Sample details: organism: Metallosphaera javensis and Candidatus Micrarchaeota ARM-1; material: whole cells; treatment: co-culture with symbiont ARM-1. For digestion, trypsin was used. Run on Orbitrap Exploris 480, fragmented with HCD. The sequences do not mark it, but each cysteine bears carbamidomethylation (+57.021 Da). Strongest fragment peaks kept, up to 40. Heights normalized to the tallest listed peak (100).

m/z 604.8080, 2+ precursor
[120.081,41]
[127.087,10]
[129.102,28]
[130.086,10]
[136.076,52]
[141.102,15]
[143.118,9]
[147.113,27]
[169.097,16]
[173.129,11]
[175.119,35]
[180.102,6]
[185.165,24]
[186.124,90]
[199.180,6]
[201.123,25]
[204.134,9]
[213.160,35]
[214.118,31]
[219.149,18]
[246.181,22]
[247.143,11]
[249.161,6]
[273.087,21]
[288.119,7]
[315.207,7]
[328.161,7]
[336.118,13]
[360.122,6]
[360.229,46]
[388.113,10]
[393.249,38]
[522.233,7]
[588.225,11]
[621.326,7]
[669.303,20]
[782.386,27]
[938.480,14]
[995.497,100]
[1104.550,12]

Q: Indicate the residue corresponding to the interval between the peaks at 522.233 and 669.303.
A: Spacing 147.070 -> phenylalanine (F), residue mass 147.068.

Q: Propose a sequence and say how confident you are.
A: NVGGVIFTMDR
Match confidence: confident

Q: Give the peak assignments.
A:
m/z 995.497: y9
m/z 186.124: a2
m/z 360.229: internal VIF
m/z 120.081: imm F
m/z 213.160: internal VI
m/z 175.119: y1
m/z 214.118: b2
m/z 782.386: y6
m/z 185.165: internal VI-CO
m/z 669.303: y5
m/z 938.480: y8
m/z 522.233: y4
m/z 328.161: b4

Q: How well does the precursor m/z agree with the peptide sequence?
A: The computed m/z is 604.8082; the error is therefore -0.4 ppm.

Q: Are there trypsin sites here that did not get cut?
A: No, none.

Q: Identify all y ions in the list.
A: y1, y4, y5, y6, y8 and y9.